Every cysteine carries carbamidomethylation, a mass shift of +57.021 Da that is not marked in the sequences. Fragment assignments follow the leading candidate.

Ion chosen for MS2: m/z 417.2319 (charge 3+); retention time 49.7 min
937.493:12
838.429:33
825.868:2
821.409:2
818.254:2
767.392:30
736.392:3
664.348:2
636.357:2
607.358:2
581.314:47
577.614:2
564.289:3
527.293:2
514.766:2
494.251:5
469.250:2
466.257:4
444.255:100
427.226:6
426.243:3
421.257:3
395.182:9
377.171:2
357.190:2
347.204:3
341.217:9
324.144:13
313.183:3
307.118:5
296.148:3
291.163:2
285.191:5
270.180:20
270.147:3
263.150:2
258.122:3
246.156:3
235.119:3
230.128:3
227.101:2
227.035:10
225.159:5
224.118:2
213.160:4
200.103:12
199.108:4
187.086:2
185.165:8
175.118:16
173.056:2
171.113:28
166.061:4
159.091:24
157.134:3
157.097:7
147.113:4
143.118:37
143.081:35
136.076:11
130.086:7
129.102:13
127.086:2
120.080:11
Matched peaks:
y1 +R 175.118
y2 +A 246.156
y3 +T 347.204
y4 +P 444.255
y5 +H 581.314
y5(2+) 291.163
y6 +W 767.392
y7 +A 838.429
y8 +V 937.493
y8(2+) 469.250
b1 +[Carbamyl]-V 143.081
b2 +G 200.103
b3 +I 313.183
y4-H2O 426.243
y4-NH3 427.226
y5-NH3 564.289
y7-NH3 821.409
a3 285.191
int. GI-CO 143.118
int. GI 171.113
int. IV-CO 185.165
int. PT 199.108
int. IV 213.160
int. AW-CO 230.128
int. HP 235.119
int. AW 258.122
int. PTA 270.147
int. GIV 270.180
int. WH-CO 296.148
int. WH 324.144
int. GIVA 341.217
int. VAW 357.190
int. AWH 395.182
int. VAWH 494.251
imm W 159.091
Putative peptide: [Carbamyl]-VGIVAWHPTAR
Probability correct: 85%
Runners-up: something unlisted (confidence 15%)
Mods: carbamylation on the N-terminus
Formula: C57H88N18O14
Bonds covered: 10 of 10
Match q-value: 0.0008
Source protein: Coronin-1C (CORO1C, Q9ULV4)
Location: 133-143
Organism: Homo sapiens
Observed mass: 1248.674 Da

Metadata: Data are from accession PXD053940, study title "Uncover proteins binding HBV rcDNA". The sample under study is from Homo sapiens. Recorded for this sample: strain: HepG2-NTCP-K7; material: cell extract; time: 5 min; extract: streptavidin bead pull-down, urea elution. The digestion used trypsin. How were the spectra acquired? On Orbitrap Exploris 480, using HCD.